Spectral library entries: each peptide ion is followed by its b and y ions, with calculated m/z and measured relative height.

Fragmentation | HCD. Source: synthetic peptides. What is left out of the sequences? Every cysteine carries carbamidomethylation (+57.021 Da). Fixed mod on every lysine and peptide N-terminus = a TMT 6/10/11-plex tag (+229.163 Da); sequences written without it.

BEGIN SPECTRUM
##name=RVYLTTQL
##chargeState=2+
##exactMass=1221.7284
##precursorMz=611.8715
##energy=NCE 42
       mz      Int. Annotation
  963.582       265        b6
  862.535       406        b5
  761.487       546        b4
  648.403       656        b3
  546.324       453      b7^2
  485.340       203        b2
  482.295       718      b6^2
  431.771       952      b5^2
  386.271       999        b1
  381.247       687      b4^2
  260.160       203        y2
  132.102       765        y1
END SPECTRUM

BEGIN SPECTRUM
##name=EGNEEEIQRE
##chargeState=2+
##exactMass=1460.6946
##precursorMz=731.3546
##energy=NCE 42
       mz      Int. Annotation
 1158.548       130        b8
 1103.496       360        y9
 1046.475        30        y8
 1030.489       160        b7
  932.432        50        y7
  917.405       999        b6
  803.389       210        y6
  788.362       589        b5
  674.347       200        y5
  659.320       420        b4
  657.828        40      b9^2
  545.304       260        y4
  530.277       250        b3
  432.220        80        y3
  359.213       190        b1
  304.162        90        y2
  148.060        50        y1
END SPECTRUM

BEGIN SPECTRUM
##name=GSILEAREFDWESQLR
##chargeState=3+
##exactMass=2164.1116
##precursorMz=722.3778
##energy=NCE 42
       mz      Int. Annotation
 1209.553        80        y9
 1080.511        80        y8
  933.442       140        y7
  875.436        40     b13^2
  831.920       110     b12^2
  818.416       679        y6
  800.472        90        b6
  767.399       100     b11^2
  729.434       390        b5
  718.849       160     y11^2
  674.359       809     b10^2
  632.336       110        y5
  600.392       500        b4
  543.311        60      b8^2
  503.294       420        y4
  487.308       709        b3
  478.790       110      b7^2
  416.262        30        y3
  374.224       400        b2
  288.203       140        y2
  287.192       120        b1
  175.119       999        y1
END SPECTRUM

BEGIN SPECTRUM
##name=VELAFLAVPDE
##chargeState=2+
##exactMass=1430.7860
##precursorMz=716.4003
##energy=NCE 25
       mz      Int. Annotation
 1072.660       380        b8
  973.592       230        b7
  902.555        70        b6
  789.471       120        b5
  643.330        10        y6
  642.402        30        b4
  571.365        10        b3
  459.209        40        y4
  360.140       999        y3
  263.087        50        y2
END SPECTRUM